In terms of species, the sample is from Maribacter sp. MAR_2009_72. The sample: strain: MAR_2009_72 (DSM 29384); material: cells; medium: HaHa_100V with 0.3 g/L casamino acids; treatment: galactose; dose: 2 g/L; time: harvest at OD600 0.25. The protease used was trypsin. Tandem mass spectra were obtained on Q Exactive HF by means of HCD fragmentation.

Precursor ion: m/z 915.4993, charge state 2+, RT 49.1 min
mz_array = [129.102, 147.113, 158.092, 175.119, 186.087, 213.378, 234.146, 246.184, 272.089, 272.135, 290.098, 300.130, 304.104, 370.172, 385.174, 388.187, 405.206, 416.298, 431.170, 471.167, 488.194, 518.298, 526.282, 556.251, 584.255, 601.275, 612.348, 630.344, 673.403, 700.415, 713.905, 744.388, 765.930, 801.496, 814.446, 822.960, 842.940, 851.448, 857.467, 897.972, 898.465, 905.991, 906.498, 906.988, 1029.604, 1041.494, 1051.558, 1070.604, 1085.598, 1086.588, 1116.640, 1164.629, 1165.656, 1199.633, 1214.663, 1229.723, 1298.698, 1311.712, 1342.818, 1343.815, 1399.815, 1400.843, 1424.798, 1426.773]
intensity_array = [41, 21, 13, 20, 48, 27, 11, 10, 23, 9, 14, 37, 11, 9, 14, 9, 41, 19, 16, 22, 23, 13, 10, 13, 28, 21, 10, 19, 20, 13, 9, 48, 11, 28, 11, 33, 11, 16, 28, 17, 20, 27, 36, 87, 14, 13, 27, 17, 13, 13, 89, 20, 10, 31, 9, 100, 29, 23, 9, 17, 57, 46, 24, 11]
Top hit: NANMGLISDIKQELRK (prob. 50%); else NANMGIISDIKQELRK (prob. 50%)
The I/L forms fit the peaks equally well.
Matched peaks under the best match:
y1-H2O 129.102
y1 147.113
a2 158.092
b2 186.087
a3 272.135
b3 300.130
y3 416.298
b4 431.170
b5-NH3 471.167
b5 488.194
b6-NH3 584.255
b6 601.275
y5 673.403
y12++ 700.415
y13++ 765.930
y6 801.496
y14-NH3++ 814.446
y14++ 822.960
precursor-H2O++ 906.498
precursor-NH3++ 906.988
y8 1029.604
y9 1116.640
y10 1229.723
y11 1342.818
y12 1399.815